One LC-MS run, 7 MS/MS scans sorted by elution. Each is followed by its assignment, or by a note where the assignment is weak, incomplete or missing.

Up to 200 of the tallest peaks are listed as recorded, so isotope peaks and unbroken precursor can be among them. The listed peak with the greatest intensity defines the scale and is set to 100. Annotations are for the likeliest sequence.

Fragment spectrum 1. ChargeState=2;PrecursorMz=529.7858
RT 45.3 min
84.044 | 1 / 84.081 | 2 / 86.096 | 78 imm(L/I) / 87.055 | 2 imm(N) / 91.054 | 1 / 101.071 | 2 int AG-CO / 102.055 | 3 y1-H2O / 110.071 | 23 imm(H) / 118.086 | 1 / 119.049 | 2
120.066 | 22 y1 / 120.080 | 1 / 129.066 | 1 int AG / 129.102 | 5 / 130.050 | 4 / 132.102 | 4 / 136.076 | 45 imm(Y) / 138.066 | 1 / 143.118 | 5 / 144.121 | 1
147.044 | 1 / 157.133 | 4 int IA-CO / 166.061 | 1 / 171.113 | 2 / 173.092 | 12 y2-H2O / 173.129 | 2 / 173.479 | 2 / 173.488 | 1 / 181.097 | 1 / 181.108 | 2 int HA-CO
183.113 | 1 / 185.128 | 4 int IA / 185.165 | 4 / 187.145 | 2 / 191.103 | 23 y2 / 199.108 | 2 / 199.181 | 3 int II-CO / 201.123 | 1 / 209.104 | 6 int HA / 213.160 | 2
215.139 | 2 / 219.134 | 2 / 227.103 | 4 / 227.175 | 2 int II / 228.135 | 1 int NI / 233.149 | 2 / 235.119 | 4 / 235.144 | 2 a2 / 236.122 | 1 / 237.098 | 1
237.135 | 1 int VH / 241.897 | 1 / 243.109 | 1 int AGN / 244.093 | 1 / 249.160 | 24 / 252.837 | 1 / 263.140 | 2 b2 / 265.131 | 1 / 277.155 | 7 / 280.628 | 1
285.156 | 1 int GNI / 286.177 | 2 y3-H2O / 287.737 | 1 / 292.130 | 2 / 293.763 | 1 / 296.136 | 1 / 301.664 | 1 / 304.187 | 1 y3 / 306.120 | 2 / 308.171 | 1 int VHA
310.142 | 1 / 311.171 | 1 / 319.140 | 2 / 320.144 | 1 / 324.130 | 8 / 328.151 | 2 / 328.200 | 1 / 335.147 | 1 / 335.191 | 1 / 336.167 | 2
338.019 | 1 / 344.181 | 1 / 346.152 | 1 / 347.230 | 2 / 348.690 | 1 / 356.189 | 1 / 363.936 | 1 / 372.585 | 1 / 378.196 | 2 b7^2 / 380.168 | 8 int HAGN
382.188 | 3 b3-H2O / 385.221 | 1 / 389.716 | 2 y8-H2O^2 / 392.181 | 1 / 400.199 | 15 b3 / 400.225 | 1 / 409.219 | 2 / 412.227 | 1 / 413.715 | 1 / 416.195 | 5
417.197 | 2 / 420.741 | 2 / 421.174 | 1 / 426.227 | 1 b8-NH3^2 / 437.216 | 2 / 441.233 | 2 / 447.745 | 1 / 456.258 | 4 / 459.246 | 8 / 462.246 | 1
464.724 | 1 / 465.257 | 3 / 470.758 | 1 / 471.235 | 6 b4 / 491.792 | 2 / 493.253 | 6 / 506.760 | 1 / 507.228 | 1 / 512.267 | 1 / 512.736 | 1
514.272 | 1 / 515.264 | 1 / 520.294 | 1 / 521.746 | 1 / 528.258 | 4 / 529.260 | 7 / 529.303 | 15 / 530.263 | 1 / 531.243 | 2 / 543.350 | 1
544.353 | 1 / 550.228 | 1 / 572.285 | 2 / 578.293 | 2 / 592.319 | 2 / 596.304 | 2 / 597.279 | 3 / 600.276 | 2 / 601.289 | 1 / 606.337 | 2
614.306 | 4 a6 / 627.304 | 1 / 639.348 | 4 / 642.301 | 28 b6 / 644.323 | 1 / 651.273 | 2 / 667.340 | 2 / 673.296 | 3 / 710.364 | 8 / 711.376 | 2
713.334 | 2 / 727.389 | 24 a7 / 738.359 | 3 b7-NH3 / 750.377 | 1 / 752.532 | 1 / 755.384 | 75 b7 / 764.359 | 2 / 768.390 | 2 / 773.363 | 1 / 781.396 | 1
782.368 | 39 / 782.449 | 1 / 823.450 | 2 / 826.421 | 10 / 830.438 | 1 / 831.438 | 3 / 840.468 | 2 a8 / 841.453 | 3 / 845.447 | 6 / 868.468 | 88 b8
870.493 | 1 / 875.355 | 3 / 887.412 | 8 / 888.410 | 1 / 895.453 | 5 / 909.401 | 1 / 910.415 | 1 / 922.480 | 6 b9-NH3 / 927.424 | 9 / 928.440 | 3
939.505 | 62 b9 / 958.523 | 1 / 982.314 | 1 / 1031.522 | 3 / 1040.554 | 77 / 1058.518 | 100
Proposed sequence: YVHAGNIIAT
Probability: 95%
Error: +1.3 ppm
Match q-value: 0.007
Stretches of unproven order: Y1-V2, G5-N6
Another precursor seems to contribute: YIDAHPETI/2 at m/z 529.76, with 132.102: y1, 233.149: y2, 277.155: b2, 392.181: b3, 459.246: y4, 596.304: y5, 600.276: b5, 667.340: y6, 782.368: y7, 895.453: y8, 927.424: b8

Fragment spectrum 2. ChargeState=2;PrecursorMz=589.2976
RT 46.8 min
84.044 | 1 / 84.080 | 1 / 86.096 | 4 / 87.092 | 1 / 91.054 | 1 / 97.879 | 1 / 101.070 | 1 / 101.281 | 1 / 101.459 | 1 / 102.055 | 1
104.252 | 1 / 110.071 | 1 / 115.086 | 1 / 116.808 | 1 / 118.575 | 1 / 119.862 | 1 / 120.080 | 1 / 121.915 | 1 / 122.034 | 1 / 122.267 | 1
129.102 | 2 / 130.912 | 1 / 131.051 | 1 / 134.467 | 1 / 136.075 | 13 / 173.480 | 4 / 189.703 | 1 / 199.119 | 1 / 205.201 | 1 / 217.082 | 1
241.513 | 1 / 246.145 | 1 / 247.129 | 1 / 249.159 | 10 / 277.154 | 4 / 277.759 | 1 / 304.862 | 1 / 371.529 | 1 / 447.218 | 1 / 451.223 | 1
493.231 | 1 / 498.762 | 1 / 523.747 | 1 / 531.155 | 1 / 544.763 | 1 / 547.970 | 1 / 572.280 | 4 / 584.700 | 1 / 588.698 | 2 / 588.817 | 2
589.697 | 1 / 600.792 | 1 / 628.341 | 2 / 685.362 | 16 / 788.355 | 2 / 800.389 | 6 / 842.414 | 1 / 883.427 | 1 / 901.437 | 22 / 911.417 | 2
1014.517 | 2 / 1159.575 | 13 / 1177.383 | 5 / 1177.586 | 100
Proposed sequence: no peptide assigned

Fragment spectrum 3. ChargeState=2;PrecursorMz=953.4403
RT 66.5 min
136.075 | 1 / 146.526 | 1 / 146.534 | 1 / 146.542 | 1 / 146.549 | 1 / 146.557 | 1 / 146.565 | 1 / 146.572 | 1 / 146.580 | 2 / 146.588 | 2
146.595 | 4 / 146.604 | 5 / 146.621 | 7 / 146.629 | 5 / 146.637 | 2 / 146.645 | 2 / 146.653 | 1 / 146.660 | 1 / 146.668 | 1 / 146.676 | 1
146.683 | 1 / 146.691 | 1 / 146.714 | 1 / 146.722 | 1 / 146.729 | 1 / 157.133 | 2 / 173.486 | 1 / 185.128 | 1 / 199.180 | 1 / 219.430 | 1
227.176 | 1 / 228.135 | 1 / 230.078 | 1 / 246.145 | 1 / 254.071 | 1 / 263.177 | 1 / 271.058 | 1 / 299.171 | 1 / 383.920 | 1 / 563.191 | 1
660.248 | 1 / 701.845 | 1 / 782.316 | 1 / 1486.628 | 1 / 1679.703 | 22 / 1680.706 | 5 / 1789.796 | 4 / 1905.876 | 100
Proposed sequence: unassigned

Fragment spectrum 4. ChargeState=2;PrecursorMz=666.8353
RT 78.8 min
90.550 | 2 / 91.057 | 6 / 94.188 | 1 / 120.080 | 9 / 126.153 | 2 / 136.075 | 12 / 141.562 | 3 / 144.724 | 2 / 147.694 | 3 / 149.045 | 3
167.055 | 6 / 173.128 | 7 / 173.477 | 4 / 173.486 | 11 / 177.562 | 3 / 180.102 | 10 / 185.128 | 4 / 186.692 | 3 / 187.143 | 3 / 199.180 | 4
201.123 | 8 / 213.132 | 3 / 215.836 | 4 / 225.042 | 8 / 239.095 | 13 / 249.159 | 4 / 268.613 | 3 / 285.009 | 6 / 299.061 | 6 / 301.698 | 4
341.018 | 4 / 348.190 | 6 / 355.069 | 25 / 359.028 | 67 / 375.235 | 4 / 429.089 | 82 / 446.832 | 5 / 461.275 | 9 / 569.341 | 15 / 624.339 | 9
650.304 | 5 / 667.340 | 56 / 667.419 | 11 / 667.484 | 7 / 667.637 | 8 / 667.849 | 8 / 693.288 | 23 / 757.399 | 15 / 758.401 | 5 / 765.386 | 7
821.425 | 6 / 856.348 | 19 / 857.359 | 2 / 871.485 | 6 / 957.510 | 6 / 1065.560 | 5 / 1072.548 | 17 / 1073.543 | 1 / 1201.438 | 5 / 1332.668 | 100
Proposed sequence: no confident match

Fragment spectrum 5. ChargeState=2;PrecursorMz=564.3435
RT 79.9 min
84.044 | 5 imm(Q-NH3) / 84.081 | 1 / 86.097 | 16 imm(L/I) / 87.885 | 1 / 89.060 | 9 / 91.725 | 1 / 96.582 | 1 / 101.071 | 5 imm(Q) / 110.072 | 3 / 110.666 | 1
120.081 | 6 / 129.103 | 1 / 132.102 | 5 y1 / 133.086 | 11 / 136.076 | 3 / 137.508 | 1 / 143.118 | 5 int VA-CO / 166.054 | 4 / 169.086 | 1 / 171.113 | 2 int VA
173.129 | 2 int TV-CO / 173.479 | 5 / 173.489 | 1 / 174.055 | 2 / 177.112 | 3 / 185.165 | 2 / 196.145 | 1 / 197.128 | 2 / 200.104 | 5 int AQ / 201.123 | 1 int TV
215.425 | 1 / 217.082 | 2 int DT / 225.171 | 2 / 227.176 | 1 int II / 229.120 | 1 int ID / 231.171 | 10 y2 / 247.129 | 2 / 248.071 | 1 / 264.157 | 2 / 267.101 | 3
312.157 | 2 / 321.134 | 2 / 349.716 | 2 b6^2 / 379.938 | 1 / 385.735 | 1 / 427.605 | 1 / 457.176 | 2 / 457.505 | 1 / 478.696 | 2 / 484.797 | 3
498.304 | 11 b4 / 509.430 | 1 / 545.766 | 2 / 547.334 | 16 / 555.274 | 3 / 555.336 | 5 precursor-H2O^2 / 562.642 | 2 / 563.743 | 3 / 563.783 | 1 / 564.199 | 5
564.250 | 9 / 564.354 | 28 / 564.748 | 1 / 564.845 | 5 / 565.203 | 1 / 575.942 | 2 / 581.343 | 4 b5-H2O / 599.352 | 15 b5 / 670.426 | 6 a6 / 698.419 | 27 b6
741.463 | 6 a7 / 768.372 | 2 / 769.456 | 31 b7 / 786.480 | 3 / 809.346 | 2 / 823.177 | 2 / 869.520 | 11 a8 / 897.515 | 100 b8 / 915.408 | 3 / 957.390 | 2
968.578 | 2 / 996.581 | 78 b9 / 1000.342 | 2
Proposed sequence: RIIDTVAQVI
Probability: 95%
Error: +1.3 ppm
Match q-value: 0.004
Stretches of unproven order: R1-D4

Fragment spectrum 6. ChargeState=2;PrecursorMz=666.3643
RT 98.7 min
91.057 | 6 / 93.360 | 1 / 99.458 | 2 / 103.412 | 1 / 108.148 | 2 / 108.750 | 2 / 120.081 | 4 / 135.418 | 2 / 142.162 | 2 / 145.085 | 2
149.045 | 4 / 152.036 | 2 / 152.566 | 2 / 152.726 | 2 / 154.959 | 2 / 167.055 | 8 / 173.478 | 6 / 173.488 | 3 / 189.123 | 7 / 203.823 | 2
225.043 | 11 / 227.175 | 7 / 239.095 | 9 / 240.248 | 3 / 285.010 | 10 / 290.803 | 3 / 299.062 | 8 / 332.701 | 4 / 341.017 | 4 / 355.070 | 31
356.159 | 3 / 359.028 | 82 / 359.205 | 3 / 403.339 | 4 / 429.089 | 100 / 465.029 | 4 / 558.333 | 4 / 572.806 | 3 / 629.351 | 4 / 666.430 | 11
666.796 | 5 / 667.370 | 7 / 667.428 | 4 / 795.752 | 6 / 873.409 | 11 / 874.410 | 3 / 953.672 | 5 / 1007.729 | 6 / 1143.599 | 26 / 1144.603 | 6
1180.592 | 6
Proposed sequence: not identified

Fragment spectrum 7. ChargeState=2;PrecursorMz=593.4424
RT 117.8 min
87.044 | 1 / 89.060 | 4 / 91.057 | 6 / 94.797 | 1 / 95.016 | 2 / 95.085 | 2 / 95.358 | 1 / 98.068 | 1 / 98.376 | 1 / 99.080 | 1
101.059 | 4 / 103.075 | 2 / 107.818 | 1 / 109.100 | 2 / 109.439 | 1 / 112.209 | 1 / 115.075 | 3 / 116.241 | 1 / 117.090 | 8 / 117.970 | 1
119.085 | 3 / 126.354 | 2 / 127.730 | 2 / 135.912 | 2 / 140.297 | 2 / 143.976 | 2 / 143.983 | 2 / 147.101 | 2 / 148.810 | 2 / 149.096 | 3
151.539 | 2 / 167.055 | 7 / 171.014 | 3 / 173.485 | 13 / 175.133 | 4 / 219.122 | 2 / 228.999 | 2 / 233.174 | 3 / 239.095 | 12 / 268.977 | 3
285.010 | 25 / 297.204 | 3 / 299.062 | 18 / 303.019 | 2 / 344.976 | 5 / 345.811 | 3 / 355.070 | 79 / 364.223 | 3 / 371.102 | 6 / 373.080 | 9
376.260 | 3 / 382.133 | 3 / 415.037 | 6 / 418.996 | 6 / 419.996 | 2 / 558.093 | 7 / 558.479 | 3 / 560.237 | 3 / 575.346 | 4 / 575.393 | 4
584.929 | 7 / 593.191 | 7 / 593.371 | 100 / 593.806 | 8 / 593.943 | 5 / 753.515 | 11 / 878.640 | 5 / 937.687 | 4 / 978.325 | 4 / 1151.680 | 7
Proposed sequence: unassigned

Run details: Material from Homo sapiens was analysed. The sample: run type: fraction series; strain: SK-N-MC expressing HLA-A*02:01; material: cells; health: Ewing sarcoma; treatment: untreated; extract: HLA class I peptides (bb7.2 immunoprecipitation); fraction: 5. Digestion protocol: none (no protease). MS instrument: Orbitrap Fusion.